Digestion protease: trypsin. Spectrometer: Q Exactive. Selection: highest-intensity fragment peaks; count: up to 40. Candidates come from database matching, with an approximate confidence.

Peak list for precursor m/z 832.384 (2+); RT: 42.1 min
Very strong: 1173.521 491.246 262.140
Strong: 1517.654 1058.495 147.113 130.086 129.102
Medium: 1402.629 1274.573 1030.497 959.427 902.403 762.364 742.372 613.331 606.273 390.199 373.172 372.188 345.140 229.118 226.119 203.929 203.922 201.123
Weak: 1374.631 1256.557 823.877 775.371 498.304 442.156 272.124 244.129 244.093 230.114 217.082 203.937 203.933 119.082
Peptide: DLIRDEC(cam)GVDTQDK
Probability: 0.99
Modified residues: carbamidomethylation on C7
Chemical formula: C66H110N20O28S
Theoretical neutral mass: 1662.7519 Da
Measured neutral mass: 1662.753 Da
Annotated peaks:
147.113: y1+
262.140: y2+
390.199: y3+
491.246: y4+
606.273: y5+
762.364: y7+
229.118: b2+
498.304: b4+
613.331: b5+
742.372: b6+
902.403: b7+
959.427: b8+
1058.495: b9+
1173.521: b10+
1274.573: b11+
1402.629: b12+
1517.654: b13+
129.102: y1-H2O+
130.086: y1-NH3+
244.129: y2-H2O+
372.188: y3-H2O+
373.172: y3-NH3+
1256.557: b11-H2O+
201.123: a2+
1030.497: a9+
1374.631: a12+
823.877: parent-NH3++
217.082: int. DT
230.114: int. TQ
244.093: int. QD
272.124: int. GVD
345.140: int. DTQ